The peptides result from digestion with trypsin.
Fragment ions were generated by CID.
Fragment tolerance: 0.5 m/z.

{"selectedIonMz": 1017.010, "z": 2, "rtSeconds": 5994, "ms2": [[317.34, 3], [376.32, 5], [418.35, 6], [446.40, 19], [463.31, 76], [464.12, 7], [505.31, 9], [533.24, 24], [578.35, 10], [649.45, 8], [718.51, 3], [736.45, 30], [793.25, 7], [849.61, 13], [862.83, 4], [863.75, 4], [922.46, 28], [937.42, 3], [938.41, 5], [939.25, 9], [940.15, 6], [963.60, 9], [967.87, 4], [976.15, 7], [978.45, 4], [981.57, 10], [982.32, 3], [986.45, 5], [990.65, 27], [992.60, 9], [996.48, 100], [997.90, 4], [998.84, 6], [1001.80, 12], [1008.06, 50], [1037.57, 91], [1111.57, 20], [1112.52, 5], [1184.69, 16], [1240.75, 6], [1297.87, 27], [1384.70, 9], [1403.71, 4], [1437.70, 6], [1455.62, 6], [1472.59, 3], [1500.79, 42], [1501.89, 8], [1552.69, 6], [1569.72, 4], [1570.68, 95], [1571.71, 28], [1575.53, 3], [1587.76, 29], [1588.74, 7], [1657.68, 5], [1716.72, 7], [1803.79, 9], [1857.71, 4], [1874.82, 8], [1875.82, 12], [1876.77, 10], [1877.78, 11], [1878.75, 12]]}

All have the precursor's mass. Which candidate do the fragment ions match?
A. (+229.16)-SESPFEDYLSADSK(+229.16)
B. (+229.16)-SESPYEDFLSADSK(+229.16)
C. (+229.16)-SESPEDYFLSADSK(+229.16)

Which one? B, (+229.16)-SESPYEDFLSADSK(+229.16). Matched b and y fragment ions: 19 for A, 25 for B and 21 for C.

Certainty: firm
Assigned peaks:
y7 996.48
b12 1570.68
b7 1037.57
y2 463.31
precursor-H2O++ 1008.06
y11 1500.79
y5 736.45
y12 1587.76
b6 922.46
b12 isotope 1571.71
b9 1297.87
b3 533.24
y8 1111.57
b2 446.40
b8 1184.69
y6 849.61
y3 578.35
b10 1384.70
a3 505.31
y4 649.45
y11 isotope 1501.89
b5 793.25
y2 isotope 464.12
y12 isotope 1588.74
y13 1716.72
a2 418.35
y9 1240.75
b11 1455.62
b12-H2O 1552.69
b11-H2O 1437.70
b13 1657.68
y1 376.32
y8 isotope 1112.52
y12-H2O 1569.72
y10 1403.71
y7-H2O 978.45
b1 317.34
y5-H2O 718.51